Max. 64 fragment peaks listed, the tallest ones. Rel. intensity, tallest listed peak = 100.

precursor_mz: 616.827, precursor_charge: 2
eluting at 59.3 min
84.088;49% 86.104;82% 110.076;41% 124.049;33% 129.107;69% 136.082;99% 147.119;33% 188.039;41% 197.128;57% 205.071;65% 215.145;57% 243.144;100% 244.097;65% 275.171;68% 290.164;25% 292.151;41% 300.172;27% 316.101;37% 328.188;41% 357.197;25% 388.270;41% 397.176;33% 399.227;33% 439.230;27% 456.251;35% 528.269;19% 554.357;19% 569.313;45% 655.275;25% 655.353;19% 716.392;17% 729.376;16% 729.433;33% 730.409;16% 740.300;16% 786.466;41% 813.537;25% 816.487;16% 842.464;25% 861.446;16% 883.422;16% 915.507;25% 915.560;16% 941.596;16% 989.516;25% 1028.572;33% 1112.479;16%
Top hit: GM(+15.99)LEGVELLGAK - high, 99%
Modifications: oxidation on M2
Monoisotopic mass: 1231.6482 Da
Bond coverage: 6 of 11
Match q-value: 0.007
Precursor neutral mass: 1231.639 Da
Residues whose order the peaks leave open: G1-M2, V6-L8, G10-K12
Identified fragments: b2 at 205.071, y3 at 275.171, a3 at 290.164, y4 at 388.270, y7 at 729.433, y8 at 786.466, y9 at 915.507, y10 at 1028.572

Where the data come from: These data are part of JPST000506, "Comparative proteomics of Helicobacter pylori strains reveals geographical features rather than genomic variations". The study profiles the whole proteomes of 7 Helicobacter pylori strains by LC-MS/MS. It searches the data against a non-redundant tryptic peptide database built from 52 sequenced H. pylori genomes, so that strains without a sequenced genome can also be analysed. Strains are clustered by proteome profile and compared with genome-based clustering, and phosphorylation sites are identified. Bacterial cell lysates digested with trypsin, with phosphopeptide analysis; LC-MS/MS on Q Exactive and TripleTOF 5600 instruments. Sample conditions: organism: Helicobacter pylori. Peptides were generated by digestion with trypsin.